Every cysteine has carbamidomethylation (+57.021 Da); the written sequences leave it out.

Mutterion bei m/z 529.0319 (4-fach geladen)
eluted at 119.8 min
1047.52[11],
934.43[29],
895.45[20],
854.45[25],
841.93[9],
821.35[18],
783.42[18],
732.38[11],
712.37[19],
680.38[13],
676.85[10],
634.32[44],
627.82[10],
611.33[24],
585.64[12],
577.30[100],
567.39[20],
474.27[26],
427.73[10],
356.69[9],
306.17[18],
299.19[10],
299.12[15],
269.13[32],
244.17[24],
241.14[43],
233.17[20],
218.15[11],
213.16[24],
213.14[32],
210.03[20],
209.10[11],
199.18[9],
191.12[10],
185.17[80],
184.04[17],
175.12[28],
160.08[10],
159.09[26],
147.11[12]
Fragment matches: y1 (175.12), y4 (474.27), y5 (611.33), y5(2+) (306.17), y6 (712.37), y6(2+) (356.69), y7 (783.42), y8 (854.45), y8(2+) (427.73), y15(2+) (841.93), y17(3+) (634.32), b2 (213.16), a2 (185.17)
Possible sequences:
#1 VIFATDRDDLLAATHALDR (high, 90%)
Elemental formula: C92H149N27O30; Cleavages seen: 8 of 18; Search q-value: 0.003; Observed mass: 2112.098 Da; Residues the ladder does not order: V1-I2, F3-A4, T5-L11, A16-D18

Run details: The sample was digested using trypsin. Instrument of acquisition: Q Exactive.